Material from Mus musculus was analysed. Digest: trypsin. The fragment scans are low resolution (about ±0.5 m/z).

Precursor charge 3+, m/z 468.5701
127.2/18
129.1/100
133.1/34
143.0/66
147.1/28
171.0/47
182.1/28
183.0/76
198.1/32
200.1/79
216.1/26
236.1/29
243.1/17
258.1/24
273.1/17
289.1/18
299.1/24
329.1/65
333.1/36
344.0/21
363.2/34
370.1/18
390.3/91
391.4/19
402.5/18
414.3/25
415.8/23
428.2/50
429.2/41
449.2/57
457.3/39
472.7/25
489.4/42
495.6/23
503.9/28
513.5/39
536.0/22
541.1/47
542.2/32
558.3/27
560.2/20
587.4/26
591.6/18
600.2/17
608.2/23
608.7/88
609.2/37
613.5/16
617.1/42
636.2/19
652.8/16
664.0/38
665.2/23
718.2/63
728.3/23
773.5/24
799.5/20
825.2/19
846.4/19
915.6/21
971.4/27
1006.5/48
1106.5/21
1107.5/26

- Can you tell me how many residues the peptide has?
  Residues: 13.

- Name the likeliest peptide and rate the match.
  VAQVC[Carbamidomethyl]KNDVGGEK
Confidence: confident, 99%
Close rivals: nothing close

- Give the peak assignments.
  129.1 -> y1-H2O, 143.0 -> a2, 147.1 -> y1, 171.0 -> b2, 258.1 -> y2-H2O, 299.1 -> b3, 333.1 -> y3, 344.0 -> b6²⁺, 390.3 -> y4, 391.4 -> y4 13C, 489.4 -> y5, 503.9 -> y9²⁺, 558.3 -> b5, 617.1 -> y11²⁺, 652.8 -> y12²⁺, 718.2 -> y7, 846.4 -> y8, 1006.5 -> y9

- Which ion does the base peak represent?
  The ion observed at m/z 129.1 is y1-H2O. It represents the last residue (K), charge 1+ after loss of water.

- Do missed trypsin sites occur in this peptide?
  Number missed: 1, directly after K6.

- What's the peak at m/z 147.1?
  The peak at m/z 147.1 is the ion y1, which here means the last residue (K), charge 1+.

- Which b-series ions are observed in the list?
  b2, b3, b5 and b6.